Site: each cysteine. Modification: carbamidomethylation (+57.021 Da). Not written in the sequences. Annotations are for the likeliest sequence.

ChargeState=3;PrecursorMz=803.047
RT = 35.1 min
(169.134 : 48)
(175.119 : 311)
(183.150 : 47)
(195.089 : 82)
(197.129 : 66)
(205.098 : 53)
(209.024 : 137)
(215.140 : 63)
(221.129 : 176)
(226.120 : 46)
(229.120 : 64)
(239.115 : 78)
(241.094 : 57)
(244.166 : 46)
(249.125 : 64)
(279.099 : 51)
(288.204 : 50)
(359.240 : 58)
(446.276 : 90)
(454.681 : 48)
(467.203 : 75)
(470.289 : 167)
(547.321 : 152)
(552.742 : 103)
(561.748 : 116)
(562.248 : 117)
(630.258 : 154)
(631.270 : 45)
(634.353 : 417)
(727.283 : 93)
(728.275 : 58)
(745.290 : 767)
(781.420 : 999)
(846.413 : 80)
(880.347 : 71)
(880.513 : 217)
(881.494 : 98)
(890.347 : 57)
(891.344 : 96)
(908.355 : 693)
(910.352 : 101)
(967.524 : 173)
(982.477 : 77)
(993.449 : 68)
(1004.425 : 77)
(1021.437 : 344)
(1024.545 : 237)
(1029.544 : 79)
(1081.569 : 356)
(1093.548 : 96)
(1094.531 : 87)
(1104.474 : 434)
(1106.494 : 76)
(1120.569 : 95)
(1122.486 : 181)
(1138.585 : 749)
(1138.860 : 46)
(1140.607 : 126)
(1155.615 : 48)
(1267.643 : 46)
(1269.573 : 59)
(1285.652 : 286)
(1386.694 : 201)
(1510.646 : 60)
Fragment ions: 175.12 y1, 288.20 y2, 359.24 y3, 446.28 y4, 547.32 y5, 634.35 y6, 781.42 y7, 967.52 y9, 1024.55 y10, 1081.57 y11, 1138.59 y12, 1285.65 y13, 1386.69 y14, 195.09 b2, 467.20 b5, 630.26 b6, 745.29 b7, 908.36 b8, 454.68 b8++, 1021.44 b9, 1122.49 b10, 561.75 b10++, 1120.57 y12-H2O, 1267.64 y13-H2O, 727.28 b7-H2O, 890.35 b8-H2O, 1004.43 b9-NH3, 1104.47 b10-H2O, 552.74 b10-H2O++, 993.45 a9, 197.13 internal IT-H2O, 205.10 internal FG, 215.14 internal IT, 221.13 internal TF-CO, 249.13 internal TF, 279.10 internal YD, 562.25 b10++ iso1
Ranking:
1. HGNTGYDYITFGGGSVFSTSAIR: 99%
Modifications: none | Molecular formula: C107H155N29O35 | Calculated monoisotopic mass: 2406.1240 Da | Share of listed intensity explained: 79% | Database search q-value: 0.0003 | Order taken from the database: H1-G2, N3-G5, S15-V16

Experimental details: The biological source of the sample is Trichuris suis. The digest was prepared with trypsin. MS instrument: Q Exactive.